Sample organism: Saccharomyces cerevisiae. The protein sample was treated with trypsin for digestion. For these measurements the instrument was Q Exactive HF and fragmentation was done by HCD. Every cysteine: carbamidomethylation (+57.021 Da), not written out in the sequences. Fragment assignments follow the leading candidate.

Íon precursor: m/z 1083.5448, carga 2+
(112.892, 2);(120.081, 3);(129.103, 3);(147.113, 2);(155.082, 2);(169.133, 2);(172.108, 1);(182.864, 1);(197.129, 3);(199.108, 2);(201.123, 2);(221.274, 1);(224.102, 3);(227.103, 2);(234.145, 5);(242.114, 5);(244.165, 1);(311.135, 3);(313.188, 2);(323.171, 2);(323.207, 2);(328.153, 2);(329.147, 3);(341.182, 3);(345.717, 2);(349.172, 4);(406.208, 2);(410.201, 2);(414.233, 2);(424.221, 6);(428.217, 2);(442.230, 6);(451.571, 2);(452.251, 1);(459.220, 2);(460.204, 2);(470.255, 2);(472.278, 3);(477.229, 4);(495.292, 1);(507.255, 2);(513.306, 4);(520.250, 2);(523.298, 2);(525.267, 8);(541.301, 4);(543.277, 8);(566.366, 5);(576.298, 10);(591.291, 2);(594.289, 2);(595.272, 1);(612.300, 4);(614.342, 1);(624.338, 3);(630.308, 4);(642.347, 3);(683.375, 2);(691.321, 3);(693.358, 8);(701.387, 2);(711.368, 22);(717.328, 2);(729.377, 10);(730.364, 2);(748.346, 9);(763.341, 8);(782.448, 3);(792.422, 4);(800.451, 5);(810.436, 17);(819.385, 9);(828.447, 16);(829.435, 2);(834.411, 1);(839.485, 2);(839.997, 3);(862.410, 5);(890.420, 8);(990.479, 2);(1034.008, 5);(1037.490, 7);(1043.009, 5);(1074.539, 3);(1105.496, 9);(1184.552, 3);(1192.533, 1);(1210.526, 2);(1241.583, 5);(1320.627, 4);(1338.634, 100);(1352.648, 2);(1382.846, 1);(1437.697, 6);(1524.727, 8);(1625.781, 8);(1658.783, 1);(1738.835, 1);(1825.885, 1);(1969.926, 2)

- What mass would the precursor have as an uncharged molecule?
  Applying (m/z − 1.00728) × 2 yields 2165.075 Da.

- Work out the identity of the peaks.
  imm. F	120.081
y1-H2O	129.103
y1	147.113
internal-PG	155.082
a2	169.133
b2	197.129
internal-SL	201.123
internal-PGS-H2O	224.102
y2	234.145
internal-PGS	242.114
a4	313.188
b4-H2O	323.171
internal-PGSS	329.147
b4	341.182
y3	349.172
b5-H2O	410.201
b5	428.217
internal-PGSSL	442.230
y4-H2O	459.220
y4-NH3	460.204
y4	477.229
a6	513.306
b6	541.301
internal-PGSSLT	543.277
y5	576.298
internal-PGFFAA	591.291
b7-H2O	624.338
b7	642.347
y6	691.321
a8	701.387
b8-H2O	711.368
b8	729.377
y7	748.346
a9	800.451
b9-H2O	810.436
y8	819.385
b9	828.447
y9	890.420
y21++	1034.008
y10	1037.490
parent-H2O++	1074.539
y11	1184.552
y12	1241.583
y13-H2O	1320.627
y13	1338.634
y14	1437.697
y15	1524.727
y16	1625.781
y18	1825.885

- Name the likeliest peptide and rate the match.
  VPGSSLTSVPGFFAAGDVQDSK (99%)

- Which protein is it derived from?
  Thioredoxin reductase 1 (TRR1, P29509), residues 272 to 293.

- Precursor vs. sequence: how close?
  A theoretical m/z of 1083.5393 puts the error at +5.1 ppm.